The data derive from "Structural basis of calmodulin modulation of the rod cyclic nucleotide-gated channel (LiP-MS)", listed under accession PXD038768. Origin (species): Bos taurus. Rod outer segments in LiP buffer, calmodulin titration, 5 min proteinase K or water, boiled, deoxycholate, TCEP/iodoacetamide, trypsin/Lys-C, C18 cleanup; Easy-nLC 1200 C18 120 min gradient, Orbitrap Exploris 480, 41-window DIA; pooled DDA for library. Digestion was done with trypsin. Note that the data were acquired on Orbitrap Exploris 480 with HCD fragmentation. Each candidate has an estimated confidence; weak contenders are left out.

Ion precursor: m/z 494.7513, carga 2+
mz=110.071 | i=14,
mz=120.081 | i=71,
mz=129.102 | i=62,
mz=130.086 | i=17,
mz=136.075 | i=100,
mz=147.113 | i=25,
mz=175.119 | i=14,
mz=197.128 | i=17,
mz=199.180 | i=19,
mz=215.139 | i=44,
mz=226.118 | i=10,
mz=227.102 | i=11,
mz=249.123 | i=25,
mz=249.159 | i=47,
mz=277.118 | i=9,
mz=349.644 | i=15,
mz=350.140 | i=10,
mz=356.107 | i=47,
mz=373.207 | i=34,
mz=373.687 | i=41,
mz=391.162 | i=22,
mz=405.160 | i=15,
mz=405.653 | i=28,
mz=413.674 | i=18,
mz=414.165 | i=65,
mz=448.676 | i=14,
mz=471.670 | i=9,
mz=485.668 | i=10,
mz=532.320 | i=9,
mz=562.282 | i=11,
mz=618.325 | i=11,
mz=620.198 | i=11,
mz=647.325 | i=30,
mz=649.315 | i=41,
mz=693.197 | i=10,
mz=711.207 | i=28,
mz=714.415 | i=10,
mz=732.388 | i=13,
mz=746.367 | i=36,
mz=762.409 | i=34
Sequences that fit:
1. ELPSEAQSK [0.99]
Modified residues: none
Theoretical neutral mass: 987.4873 Da
Error: +0.8 ppm
Matched intensity: 26%
Backbone bonds with an ion: 4 of 8
Protein: Pyruvate dehydrogenase E1 component subunit beta, mitochondrial (PDHB, P11966)
Position in protein: 211-219
Protein's organism: Bos taurus
Precursor neutral mass: 987.488 Da
Peptide ends: one end was not made by the enzyme
Stretches of unproven order: E1-L2, E5-S8
Marked peaks:
y1-H2O	129.102
y1-NH3	130.086
y1	147.113
a2	215.139
y7^2+	373.687
y5	562.282
y6	649.315
y7	746.367